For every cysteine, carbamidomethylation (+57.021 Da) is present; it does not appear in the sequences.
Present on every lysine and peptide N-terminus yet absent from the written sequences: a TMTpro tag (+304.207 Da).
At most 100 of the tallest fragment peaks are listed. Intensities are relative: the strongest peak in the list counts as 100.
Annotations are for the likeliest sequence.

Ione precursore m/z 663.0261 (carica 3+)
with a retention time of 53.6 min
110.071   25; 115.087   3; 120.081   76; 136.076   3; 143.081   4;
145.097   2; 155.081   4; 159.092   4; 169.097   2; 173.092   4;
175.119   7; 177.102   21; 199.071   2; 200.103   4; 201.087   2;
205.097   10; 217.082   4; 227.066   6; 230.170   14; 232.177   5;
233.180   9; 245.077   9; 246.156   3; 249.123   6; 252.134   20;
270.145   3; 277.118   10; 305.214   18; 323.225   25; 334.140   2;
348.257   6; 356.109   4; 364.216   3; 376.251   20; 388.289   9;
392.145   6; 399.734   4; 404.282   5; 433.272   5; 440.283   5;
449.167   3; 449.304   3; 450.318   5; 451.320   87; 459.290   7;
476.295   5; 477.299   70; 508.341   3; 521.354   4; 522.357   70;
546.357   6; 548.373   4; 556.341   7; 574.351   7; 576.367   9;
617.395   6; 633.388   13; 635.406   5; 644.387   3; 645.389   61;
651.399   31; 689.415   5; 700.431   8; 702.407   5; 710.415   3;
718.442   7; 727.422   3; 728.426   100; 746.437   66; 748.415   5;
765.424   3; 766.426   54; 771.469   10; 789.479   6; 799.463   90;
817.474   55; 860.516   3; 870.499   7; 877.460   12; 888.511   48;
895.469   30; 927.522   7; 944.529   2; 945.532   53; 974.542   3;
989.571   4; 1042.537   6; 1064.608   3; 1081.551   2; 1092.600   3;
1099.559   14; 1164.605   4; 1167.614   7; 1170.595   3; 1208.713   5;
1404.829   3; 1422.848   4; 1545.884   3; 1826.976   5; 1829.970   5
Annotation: 451.320 -> y1 +K, 522.357 -> y2 +A, 651.399 -> y3 +E, 766.426 -> y4 +D, 895.469 -> y5 +E, 1042.537 -> y6 +F, 1099.559 -> y7 +G, 1170.595 -> y8 +A, 376.251 -> b1 +A, 477.299 -> b2 +T, 574.351 -> b3 +P, 645.389 -> b4 +A, 746.437 -> b5 +T, 817.474 -> b6 +A, 888.511 -> b7 +A, 945.532 -> b8 +G, 1092.600 -> b9 +F, 633.388 -> y3-H2O, 748.415 -> y4-H2O, 877.460 -> y5-H2O, 1081.551 -> y7-H2O, 459.290 -> b2-H2O, 556.341 -> b3-H2O, 728.426 -> b5-H2O, 799.463 -> b6-H2O, 870.499 -> b7-H2O, 927.522 -> b8-H2O, 348.257 -> a1, 449.304 -> a2, 546.357 -> a3, 617.395 -> a4, 718.442 -> a5, 789.479 -> a6, 860.516 -> a7, 1064.608 -> a9, 115.087 -> AA-CO internal, 143.081 -> AA internal, 145.097 -> AT-CO internal, 155.081 -> AT-H2O internal, 169.097 -> PA internal, 173.092 -> AT internal, 177.102 -> GF-CO internal, 200.103 -> AAG internal, 201.087 -> EA internal, 205.097 -> GF internal, 217.082 -> ED-CO internal, 227.066 -> ED-H2O internal, 245.077 -> ED internal, 249.123 -> FE-CO internal, 252.134 -> TPA-H2O internal, 270.145 -> TPA internal, 277.118 -> FE internal, 334.140 -> GFE internal, 392.145 -> FED internal, 449.167 -> GFED internal, 120.081 -> imm F, 305.214 -> cleaved tag
First choice: ATPATAAGFEDEAK
How sure: 99%
Formula: C75[13C]14H141N17[15N]4O29; Calculated monoisotopic mass: 1986.0555 Da; Precursor error: +0.5 ppm; Cleavages seen: 13 of 13; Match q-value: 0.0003; Order not fixed by the main ion series: none

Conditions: Material from Rattus norvegicus was analysed. Recorded for this sample: material: hippocampus; time: aged (70 weeks old at start); tmt mix: ethanol gavage and water gavage rats; fraction: 18. The proteins had been digested by trypsin. The data come from Q Exactive HF.